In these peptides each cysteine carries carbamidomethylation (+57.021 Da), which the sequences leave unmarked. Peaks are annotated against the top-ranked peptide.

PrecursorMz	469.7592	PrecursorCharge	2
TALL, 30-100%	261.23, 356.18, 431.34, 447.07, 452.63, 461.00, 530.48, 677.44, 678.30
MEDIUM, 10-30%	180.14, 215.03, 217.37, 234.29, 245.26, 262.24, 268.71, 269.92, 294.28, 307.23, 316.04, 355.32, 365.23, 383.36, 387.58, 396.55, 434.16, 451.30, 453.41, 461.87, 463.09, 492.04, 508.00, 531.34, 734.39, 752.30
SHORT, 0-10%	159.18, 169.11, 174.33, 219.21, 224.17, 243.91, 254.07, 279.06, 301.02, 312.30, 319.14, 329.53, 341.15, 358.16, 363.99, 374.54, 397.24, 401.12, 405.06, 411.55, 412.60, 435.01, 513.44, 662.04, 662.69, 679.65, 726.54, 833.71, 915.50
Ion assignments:
234.29	a2
245.26	b2-NH3
261.23	y2
356.18	y3-H2O
374.54	y3
396.55	y7++
431.34	y4
461.00	p-H2O++
513.44	y5-NH3
530.48	y5
531.34	y5 13C
677.44	y6
678.30	y6 13C
Candidate peptides:
* FNFVGLNK - 99%
Modified residues: none
Formula: C45H67N11O11
Theoretical neutral mass: 937.5022 Da
Error: +1.8 ppm
Share of listed intensity explained: 43%
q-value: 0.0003
Protein's organism: Anaerotignum neopropionicum
Neutral mass: 937.504 Da
Residues the ladder does not order: N7-K8

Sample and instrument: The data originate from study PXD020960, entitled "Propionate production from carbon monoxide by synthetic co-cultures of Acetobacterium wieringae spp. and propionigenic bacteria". The study covers Acetobacterium wieringae and Anaerotignum neopropionicum DSM 3847. Conditions of this sample: strain: Acetobacterium wieringae strain JM + Anaerotignum neopropionicum DSM 3847; material: cell pellet; treatment: carbon monoxide with 20 mM acetate; medium: basal medium with 1 mM formate, 0.1 g/L yeast extract, 20 mM acetate, CO/N2/CO2 (50:30:20) headspace; time: day 4; extract: SDS lysate, in-gel trypsin digest; fraction: gel slice 1. Protein digestion was performed with trypsin. Fragmentation by CID; spectra measured on LTQ Orbitrap. Fragment m/z values are accurate only to about 0.5.